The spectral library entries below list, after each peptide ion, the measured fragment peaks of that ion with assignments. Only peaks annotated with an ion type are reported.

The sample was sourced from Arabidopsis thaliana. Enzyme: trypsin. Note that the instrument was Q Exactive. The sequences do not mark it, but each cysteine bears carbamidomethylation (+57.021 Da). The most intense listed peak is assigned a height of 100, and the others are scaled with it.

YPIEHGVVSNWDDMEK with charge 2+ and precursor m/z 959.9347
[136.0760]=83 (Imm-Y)
[147.1131]=65 (y1)
[159.0918]=100 (Imm-W)
[183.1492]=51 (internal PI-CO)
[195.0878]=13 (internal HG)
[202.0820]=12 (internal SN)
[211.1445]=25 (internal PI)
[233.1287]=69 (a2)
[258.1452]=87 (y2-H2O)
[261.1235]=82 (b2)
[267.1082]=40 (internal EH)
[276.1575]=38 (y2)
[294.1554]=7 (internal HGV)
[324.1284]=24 (internal EHG)
[340.1893]=41 (internal PIE)
[356.1966]=35 (b3-H2O)
[407.1989]=41 (y3)
[417.1427]=16 (internal WDD)
[475.2571]=6 (a4)
[477.2484]=24 (internal PIEH)
[503.2512]=66 (b4)
[522.2173]=55 (y4)
[534.2656]=14 (internal PIEHG)
[633.3316]=28 (internal PIEHGV)
[637.2465]=60 (y5)
[640.3083]=34 (b5)
[697.3411]=40 (b6)
[708.8153]=27 (y12(2+))
[796.4034]=56 (b7)
[895.4639]=54 (b8)
[937.3717]=7 (y7)
[1024.3999]=87 (y8)
[1096.5470]=33 (b10)
[1123.4672]=56 (y9)
[1222.5521]=12 (y10)
[1279.5560]=96 (y11)
[1416.6180]=54 (y12)
[1512.6749]=26 (b13)
[1545.6866]=23 (y13)
Confidence: secure, 99%

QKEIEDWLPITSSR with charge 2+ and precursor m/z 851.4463
[159.0917]=4 (Imm-W)
[175.1186]=16 (y1)
[239.1504]=35 (b2-H2O)
[240.1337]=24 (b2-NH3)
[257.1597]=3 (b2)
[349.1839]=4 (y3)
[368.1923]=5 (b3-H2O)
[369.1773]=17 (b3-NH3)
[386.2028]=20 (b3)
[450.2334]=7 (y4)
[482.2639]=5 (b4-NH3)
[643.3424]=16 (y6-NH3)
[660.3671]=100 (y6)
[725.3458]=4 (b6-H2O)
[726.3360]=5 (b6-NH3)
[773.4509]=24 (y7)
[842.4420]=14 (prec-H2O(2+))
[959.5312]=55 (y8)
[1074.5563]=33 (y9)
[1203.6016]=47 (y10)
[1316.6826]=29 (y11)
[1428.7079]=2 (y12-NH3)
[1445.7327]=35 (y12)
Confidence: secure, 99%